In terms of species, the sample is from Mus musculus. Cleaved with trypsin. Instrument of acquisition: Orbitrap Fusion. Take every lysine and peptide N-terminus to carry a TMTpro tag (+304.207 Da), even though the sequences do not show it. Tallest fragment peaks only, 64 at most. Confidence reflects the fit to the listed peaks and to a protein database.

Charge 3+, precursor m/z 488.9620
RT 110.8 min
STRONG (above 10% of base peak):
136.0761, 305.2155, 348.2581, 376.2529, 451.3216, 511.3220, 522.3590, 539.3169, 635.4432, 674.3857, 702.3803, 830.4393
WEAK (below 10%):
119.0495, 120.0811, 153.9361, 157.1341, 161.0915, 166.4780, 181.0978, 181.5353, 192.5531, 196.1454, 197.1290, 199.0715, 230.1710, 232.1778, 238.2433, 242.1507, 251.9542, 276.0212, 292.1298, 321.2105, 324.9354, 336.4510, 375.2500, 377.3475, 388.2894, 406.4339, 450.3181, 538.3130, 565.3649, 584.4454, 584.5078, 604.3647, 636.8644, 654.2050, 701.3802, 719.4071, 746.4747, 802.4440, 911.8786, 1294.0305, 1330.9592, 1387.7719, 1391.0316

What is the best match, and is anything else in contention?
AYYQLAK
Est. probability: 99%
Competing matches: none

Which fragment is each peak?
imm. Y at 136.0761, int QL at 242.1507, int YQ at 292.1298, cleaved tag at 305.2155, a1 at 348.2581, b1 at 376.2529, y1 at 451.3216, a2 at 511.3220, y2 at 522.3590, b2 at 539.3169, y3 at 635.4432, a3 at 674.3857, b3 at 702.3803, y4-NH3 at 746.4747, a4 at 802.4440, b4 at 830.4393

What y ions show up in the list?
y1, y2 and y3.